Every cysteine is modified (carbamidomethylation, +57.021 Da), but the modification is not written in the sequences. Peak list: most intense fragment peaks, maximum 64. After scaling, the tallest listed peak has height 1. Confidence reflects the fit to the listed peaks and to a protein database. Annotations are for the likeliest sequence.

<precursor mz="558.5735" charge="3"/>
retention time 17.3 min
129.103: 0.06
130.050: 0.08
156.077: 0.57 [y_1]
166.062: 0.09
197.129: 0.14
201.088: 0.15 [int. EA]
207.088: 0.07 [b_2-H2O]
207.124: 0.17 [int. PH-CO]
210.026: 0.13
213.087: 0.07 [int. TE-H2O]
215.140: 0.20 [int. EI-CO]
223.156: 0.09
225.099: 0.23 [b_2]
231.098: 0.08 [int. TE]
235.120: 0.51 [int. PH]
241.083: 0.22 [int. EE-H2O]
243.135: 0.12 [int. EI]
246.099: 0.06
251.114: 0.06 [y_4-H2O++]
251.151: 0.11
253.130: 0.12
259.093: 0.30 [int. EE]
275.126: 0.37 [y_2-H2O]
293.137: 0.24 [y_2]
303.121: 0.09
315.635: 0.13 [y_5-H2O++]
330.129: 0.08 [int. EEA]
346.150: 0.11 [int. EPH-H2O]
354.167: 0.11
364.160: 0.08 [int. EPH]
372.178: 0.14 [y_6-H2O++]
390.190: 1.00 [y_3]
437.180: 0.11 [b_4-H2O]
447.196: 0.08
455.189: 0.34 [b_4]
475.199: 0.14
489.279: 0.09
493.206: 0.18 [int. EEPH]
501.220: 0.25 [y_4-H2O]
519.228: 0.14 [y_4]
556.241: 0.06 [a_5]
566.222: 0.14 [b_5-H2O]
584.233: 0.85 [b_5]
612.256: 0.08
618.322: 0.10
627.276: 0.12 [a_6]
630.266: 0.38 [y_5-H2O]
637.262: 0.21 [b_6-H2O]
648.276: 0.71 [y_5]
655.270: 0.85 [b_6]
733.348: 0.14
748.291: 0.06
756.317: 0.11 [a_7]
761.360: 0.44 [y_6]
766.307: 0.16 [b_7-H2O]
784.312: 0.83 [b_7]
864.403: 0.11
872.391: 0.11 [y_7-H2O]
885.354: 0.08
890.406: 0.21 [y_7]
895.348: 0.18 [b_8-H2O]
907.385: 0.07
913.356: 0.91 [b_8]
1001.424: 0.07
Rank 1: HSTEEAEEIEEPHH, 0.99
Modifications: none
Formula: C69H100N20O29
Calculated mass: 1672.6965 Da
Matched intensity: 85%
Precursor neutral mass: 1672.699 Da

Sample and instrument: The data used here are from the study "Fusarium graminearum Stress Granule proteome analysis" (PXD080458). Taxonomy: Fusarium graminearum. Sample details: extract: stress granule-enriched fraction. For digestion, trypsin was used. Which instrument? Q Exactive.